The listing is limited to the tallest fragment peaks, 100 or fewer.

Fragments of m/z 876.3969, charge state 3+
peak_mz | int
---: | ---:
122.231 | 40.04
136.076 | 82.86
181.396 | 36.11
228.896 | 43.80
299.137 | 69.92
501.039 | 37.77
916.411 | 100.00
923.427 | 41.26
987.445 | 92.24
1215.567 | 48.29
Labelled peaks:
  916.411 y7
  987.445 y8 +A
  1215.567 y10 +DI
  299.137 a2
  136.076 Y immonium
Likeliest peptide: YYTAEDVNINTQDIAYM[Oxidation]QETTK, about even, 60%
Measured neutral mass: 2626.169 Da

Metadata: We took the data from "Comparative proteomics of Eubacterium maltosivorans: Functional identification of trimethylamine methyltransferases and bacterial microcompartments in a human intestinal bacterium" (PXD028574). The sample was sourced from Eubacterium maltosivorans. Experimental condition: material: cells; medium: basal medium with 2.5 g/L peptone and 2.5 g/L yeast extract; treatment: betaine; dose: 20 mM; time: late exponential phase. Enzyme used for proteolysis: trypsin. These are HCD spectra acquired on Orbitrap Exploris 480.